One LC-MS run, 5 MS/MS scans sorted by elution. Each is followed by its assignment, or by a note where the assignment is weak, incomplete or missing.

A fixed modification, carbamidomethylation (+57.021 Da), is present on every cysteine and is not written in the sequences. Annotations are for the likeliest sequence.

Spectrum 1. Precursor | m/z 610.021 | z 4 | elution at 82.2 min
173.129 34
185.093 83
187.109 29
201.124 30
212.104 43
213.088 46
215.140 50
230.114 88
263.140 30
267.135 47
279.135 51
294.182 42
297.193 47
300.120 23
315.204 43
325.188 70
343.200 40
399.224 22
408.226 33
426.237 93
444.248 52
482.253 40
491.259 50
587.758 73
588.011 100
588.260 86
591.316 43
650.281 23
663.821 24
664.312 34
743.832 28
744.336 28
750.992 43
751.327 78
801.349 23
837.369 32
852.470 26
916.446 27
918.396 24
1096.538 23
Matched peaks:
m/z 185.093: b2
m/z 294.182: y2
m/z 300.120: b3
m/z 482.253: y8-H2O++
m/z 491.259: y8++
m/z 587.758: y20++++
m/z 588.011: y20++++ isotope
m/z 588.260: y20++++ 2nd isotope
m/z 663.821: y11++
m/z 743.832: y12++
m/z 744.336: y12++ isotope
m/z 750.992: y19+++
m/z 751.327: y19+++ isotope
m/z 801.349: y13++
m/z 852.470: y7
m/z 918.396: y15++
m/z 1096.538: y9
Likeliest peptide: SPDGDKYADCTEDEGMKELFK isolated at M+2
Reliability: 0.99
Alternative assignments: none in contention
Calculated mass: 2434.0305 Da | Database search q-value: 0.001 | Protein: Myotrophin (NEMVEDRAFT_v1g242297, A7S233) | Order not shown by the fragments: G4-K6, Y7-A8, T11-E12, G15-L19, F20-K21

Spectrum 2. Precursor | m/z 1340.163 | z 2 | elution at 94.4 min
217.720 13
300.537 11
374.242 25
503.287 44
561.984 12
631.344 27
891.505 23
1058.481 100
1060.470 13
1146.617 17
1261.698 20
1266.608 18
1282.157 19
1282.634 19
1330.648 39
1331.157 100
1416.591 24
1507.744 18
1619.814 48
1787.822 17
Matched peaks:
m/z 374.242: y3
m/z 503.287: y4
m/z 631.344: y5
m/z 891.505: y7
m/z 1058.481: b10
m/z 1261.698: y10
m/z 1330.648: p-NH3++
m/z 1331.157: p-NH3++ isotope
m/z 1416.591: b13
m/z 1619.814: y13
Likeliest peptide: DAAASEREIDNEDKIEFIQENLK isolated at M+2
Reliability: 0.90
Alternative assignments: none in contention
Calculated mass: 2676.2879 Da | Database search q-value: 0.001 | Protein: Tropomyosin (NEMVEDRAFT_v1g210012, A7SC63) | Order not shown by the fragments: D1-D10, N11-D13, K14-E16, F17-I18, N21-K23

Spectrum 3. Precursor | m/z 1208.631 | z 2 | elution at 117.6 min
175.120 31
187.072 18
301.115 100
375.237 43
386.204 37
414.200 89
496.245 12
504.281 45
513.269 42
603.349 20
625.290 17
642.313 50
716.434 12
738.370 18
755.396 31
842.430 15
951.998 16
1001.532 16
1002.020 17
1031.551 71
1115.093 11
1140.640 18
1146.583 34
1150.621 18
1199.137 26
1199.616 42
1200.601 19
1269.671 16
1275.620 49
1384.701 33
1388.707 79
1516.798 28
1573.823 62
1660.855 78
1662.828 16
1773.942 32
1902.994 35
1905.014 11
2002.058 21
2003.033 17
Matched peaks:
m/z 175.120: y1
m/z 187.072: b2
m/z 301.115: b3
m/z 375.237: y3
m/z 386.204: a4
m/z 414.200: b4
m/z 496.245: b5-NH3
m/z 504.281: y4
m/z 513.269: b5
m/z 603.349: y5
m/z 625.290: b6-NH3
m/z 642.313: b6
m/z 716.434: y6
m/z 738.370: b7-NH3
m/z 755.396: b7
m/z 842.430: b8
m/z 951.998: y17++
m/z 1001.532: y18++
m/z 1031.551: y9
m/z 1115.093: y20++
m/z 1140.640: b11
m/z 1146.583: y10
m/z 1150.621: y21++
m/z 1199.616: p-NH3++
m/z 1269.671: b12
m/z 1275.620: y11
m/z 1384.701: b13
m/z 1388.707: y12
m/z 1516.798: y13
m/z 1573.823: y14
m/z 1660.855: y15
m/z 1773.942: y16
m/z 1902.994: y17
m/z 2002.058: y18
Likeliest peptide: DANIVELSGKLEDSNNLVESLR isolated at M+1
Reliability: 0.99
Alternative assignments: none in contention
Calculated mass: 2414.2289 Da | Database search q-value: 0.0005 | Protein: Myosin motor domain-containing protein (NEMVEDRAFT_v1g60683, A7RUF8) | Order not shown by the fragments: S14-N16, S20-L21

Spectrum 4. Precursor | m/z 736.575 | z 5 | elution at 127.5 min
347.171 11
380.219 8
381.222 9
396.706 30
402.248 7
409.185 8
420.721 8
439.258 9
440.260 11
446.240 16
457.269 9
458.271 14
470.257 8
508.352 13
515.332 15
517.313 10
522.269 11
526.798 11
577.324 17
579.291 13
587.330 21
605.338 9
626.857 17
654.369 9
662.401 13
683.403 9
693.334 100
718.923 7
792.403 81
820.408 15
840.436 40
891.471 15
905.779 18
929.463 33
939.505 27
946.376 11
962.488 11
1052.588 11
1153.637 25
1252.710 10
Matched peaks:
m/z 347.171: b7++
m/z 396.706: b8++
m/z 409.185: b4
m/z 420.721: y8++
m/z 446.240: b9++
m/z 470.257: y9++
m/z 517.313: y5
m/z 522.269: b5
m/z 526.798: y10++
m/z 577.324: y11++
m/z 579.291: b6
m/z 626.857: y12++
m/z 654.369: y6
m/z 683.403: y13++
m/z 693.334: b7
m/z 718.923: y14++
m/z 792.403: b8
m/z 840.436: y8
m/z 891.471: b9
m/z 905.779: y26+++
m/z 929.463: y27+++
m/z 939.505: y9
m/z 1052.588: y10
m/z 1153.637: y11
m/z 1252.710: y12
Likeliest peptide: HVGDLGNVVAGDDGKACIDMTDALVTLVGEHSVVGR isolated at M+2
Reliability: 0.90
Alternative assignments: none in contention
Calculated mass: 3675.7985 Da | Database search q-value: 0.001 | Protein: Superoxide dismutase [Cu-Zn] (NEMVEDRAFT_v1g165732, A7S2P2) | Order not shown by the fragments: H1-D4, G11-D22, G29-E30, S32-R36

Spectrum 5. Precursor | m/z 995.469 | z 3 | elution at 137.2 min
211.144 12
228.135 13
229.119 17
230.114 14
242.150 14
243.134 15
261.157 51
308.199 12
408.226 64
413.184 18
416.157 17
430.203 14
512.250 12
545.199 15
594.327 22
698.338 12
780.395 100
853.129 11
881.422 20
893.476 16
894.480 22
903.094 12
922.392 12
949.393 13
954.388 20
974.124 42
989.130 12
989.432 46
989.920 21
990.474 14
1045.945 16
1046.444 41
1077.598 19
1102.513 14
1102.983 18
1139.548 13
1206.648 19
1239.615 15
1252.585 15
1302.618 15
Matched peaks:
m/z 243.134: int IE
m/z 261.157: y3
m/z 408.226: y4
m/z 416.157: b3
m/z 545.199: b4
m/z 594.327: y6
m/z 780.395: y8
m/z 893.476: y9
m/z 894.480: y9 isotope
m/z 1045.945: b16++
m/z 1046.444: b16++ isotope
m/z 1077.598: y11
m/z 1206.648: y12
Likeliest peptide: YDHEQEEEM(ox)RDWIEALLGESVFGGK isolated at M+1
Reliability: 0.70
Alternative assignments: YDHEQ(deam)EEEM(ox)RDWIEALLGESVFGGK (0.20)
Deamidation and a 13C precursor both add about 1 Da.
Protein: Calponin-homology (CH) domain-containing protein (NEMVEDRAFT_v1g203296, A7RWQ9)

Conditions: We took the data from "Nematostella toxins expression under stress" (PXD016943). Species: Nematostella vectensis. The study asks how abiotic stress affects venom (toxin) production in the sea anemone Nematostella vectensis from populations along a latitudinal cline. For proteomics, female polyps from a Massachusetts and a North Carolina population were exposed to a combined stress (heat, salinity, UV) or kept at control conditions, and their proteomes were compared by label-free quantification, with control and stress samples run in pairs and technical triplicates. Three female polyps per tube frozen in liquid nitrogen, lysed in 8 M urea/400 mM ammonium bicarbonate, centrifuged, BCA assay; 10 µg protein analysed by LC-MS/MS on Q Exactive Plus, label-free quantification, technical triplicates. Sample details: material: whole polyps (3 females pooled); strain: North Carolina population; treatment: control (20 °C, normal conditions). Digestion was done with trypsin. Method used for fragmentation: HCD.